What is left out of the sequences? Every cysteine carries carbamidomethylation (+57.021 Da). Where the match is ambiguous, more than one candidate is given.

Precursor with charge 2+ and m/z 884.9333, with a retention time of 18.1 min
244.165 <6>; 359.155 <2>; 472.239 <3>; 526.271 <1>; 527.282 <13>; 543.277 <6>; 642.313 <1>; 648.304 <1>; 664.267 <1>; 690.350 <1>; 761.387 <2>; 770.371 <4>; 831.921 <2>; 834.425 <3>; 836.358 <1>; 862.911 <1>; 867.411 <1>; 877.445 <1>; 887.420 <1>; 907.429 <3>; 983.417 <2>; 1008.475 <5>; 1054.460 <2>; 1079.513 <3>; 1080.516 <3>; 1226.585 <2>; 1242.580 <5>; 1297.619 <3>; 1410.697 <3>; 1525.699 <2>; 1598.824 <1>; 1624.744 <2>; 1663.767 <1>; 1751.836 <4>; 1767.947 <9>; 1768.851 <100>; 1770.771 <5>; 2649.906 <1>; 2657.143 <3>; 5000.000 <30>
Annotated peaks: 244.17 y2 +PK | 527.28 y5 +PAD | 642.31 y6 +D | 770.37 y7 +Q | 907.43 y8 +H | 1008.48 y9 +T | 1079.51 y10 +A | 1226.59 y11 +F | 1297.62 y12 +A | 1410.70 y13 +L | 359.16 b3 +TQE | 472.24 b4 +L | 543.28 b5 +A | 690.35 b6 +F | 761.39 b7 +A | 1242.58 b11 | 1525.70 b14 +PAD | 1768.85 p | 1080.52 y10 13C
Putative peptide: TQELAFATHQDPADPK
P(correct): 0.99
Mods: none; Monoisotopic mass: 1767.8428 Da; Precursor mass error: +5.2 ppm; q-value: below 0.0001; Protein: Dedicator of cytokinesis protein 7 (Dock7, Q8R1A4); Protein positions: 1994-2009

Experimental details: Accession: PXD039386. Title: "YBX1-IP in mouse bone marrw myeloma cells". Organism of origin: Mus musculus. Proteins interacting with YBX1 were immunoprecipitated from total lysate of mouse bone marrow myeloma cells using a YBX1 antibody and identified by mass spectrometry. Cell lysis, YBX1 immunoprecipitation, SDS-PAGE, in-gel reduction (DTT), alkylation (iodoacetamide) and trypsin digestion, peptide extraction with acetonitrile/formic acid; LC-MS/MS on Q Exactive HF. Recorded for this sample: material: bone marrow myeloma cells; treatment: immunoprecipitation with anti-YBX1 antibody; extract: YBX1 immunoprecipitate, in-gel trypsin digest. Enzyme: trypsin. Acquisition: CID on Q Exactive HF.